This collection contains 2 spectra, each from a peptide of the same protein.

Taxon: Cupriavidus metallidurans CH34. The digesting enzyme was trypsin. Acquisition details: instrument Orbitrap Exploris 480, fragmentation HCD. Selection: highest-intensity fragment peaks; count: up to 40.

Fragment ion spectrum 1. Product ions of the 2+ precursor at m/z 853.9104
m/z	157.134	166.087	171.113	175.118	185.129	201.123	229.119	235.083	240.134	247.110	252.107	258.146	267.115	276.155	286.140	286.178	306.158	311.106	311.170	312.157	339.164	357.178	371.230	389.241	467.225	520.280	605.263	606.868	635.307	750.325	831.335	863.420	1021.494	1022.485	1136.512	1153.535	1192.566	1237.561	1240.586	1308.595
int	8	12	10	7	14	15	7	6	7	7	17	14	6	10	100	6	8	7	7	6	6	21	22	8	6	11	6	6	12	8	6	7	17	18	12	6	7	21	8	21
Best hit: LGDIATDGTLDDMIEK [99%]
Matched peaks:
IA-CO internal 157.134
b(2) 171.113
IA internal 185.129
DI-CO internal 201.123
DI internal 229.119
a(3) 258.146
y(2) 276.155
b(3) 286.140
IAT internal 286.178
GDIA internal 357.178
y(3)-H2O 371.230
y(3) 389.241
y(4) 520.280
y(5) 635.307
y(6) 750.325
y(7) 863.420
y(9) 1021.494
y(10) 1136.512
y(11) 1237.561
y(12) 1308.595

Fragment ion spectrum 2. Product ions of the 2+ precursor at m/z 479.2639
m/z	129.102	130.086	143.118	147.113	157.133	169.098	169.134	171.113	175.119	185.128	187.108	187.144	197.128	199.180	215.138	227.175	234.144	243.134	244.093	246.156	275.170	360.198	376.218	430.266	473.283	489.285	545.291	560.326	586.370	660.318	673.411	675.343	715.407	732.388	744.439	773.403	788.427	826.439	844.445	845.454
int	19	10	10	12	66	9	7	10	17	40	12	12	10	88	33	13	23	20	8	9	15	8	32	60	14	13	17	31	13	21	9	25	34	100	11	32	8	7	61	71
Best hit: IALDDPVSK [99%]
Matched peaks:
y(1)-H2O 129.102
y(1)-NH3 130.086
y(1) 147.113
a(2) 157.133
b(2) 185.128
y(2) 234.144
y(4) 430.266
y(5) 545.291
y(6) 660.318
y(7) 773.403
y(8) 844.445

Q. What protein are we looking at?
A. Beta-lactamase family protein (Rmet_5786, Q1LB31).

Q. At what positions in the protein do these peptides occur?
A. IALDDPVSK (92-100), LGDIATDGTLDDMIEK (159-174).

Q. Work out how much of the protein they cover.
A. 6% (25 of 420 residues).